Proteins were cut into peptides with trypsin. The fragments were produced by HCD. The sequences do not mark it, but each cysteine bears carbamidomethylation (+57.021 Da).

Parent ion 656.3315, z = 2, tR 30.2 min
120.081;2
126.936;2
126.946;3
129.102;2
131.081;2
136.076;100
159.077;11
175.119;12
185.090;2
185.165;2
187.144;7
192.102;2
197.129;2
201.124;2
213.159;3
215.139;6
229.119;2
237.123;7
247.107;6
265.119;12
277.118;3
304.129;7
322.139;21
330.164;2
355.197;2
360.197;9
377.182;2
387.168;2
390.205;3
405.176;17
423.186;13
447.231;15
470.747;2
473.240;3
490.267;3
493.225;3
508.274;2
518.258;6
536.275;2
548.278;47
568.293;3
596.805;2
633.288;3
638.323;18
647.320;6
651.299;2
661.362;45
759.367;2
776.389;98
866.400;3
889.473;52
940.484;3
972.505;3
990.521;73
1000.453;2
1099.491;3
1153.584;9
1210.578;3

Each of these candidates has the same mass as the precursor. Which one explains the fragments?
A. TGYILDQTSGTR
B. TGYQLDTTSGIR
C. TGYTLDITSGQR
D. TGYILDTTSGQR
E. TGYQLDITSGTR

C - TGYTLDITSGQR.

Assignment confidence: 0.99
Matched peaks:
* 175.12 = y1
* 360.20 = y3
* 447.23 = y4
* 548.28 = y5
* 661.36 = y6
* 776.39 = y7
* 889.47 = y8
* 990.52 = y9
* 1153.58 = y10
* 159.08 = b2
* 322.14 = b3
* 423.19 = b4
* 536.28 = b5
* 651.30 = b6
* 759.37 = y7-NH3
* 972.51 = y9-H2O
* 568.29 = y10-H2O 2+
* 596.81 = y11-H2O 2+
* 304.13 = b3-H2O
* 405.18 = b4-H2O
* 518.26 = b5-H2O
* 633.29 = b6-H2O
* 131.08 = a2
* 508.27 = a5
* 647.32 = precursor-H2O 2+
* 187.14 = int. TL-CO
* 197.13 = int. TL-H2O
* 201.12 = int. LD-CO
* 215.14 = int. TL
* 229.12 = int. LD
* 237.12 = int. YT-CO
* 247.11 = int. YT-H2O
* 265.12 = int. YT
* 330.16 = int. TLD
* 493.23 = int. YTLD
* 136.08 = immonium Y